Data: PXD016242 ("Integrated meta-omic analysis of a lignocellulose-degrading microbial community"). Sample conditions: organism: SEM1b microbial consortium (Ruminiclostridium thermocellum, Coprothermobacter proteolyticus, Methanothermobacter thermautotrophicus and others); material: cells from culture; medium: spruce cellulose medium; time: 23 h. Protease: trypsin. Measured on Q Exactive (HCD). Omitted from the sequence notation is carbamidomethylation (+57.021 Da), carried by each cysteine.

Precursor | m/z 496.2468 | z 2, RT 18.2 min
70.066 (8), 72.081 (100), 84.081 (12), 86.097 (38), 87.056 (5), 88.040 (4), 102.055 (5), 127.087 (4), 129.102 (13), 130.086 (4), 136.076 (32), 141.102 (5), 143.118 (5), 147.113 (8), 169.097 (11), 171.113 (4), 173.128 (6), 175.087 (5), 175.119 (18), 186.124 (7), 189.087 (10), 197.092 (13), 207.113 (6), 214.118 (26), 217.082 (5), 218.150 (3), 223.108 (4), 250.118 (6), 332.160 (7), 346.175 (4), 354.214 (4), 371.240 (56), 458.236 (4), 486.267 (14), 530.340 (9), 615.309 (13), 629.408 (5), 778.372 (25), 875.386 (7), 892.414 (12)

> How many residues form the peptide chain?
Its length is 8 residues.

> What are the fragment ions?
70.07 = imm. P, 72.08 = imm. V, 87.06 = imm. N, 88.04 = imm. D, 102.06 = imm. E, 136.08 = imm. Y, 175.12 = y1, 186.12 = a2, 197.09 = b2-NH3, 214.12 = b2, 354.21 = y3-NH3, 371.24 = y3, 486.27 = y4, 615.31 = y5, 778.37 = y6, 875.39 = y7-NH3, 892.41 = y7

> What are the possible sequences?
{"VNYEDPVR": "near certain"}

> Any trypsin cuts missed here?
It has none.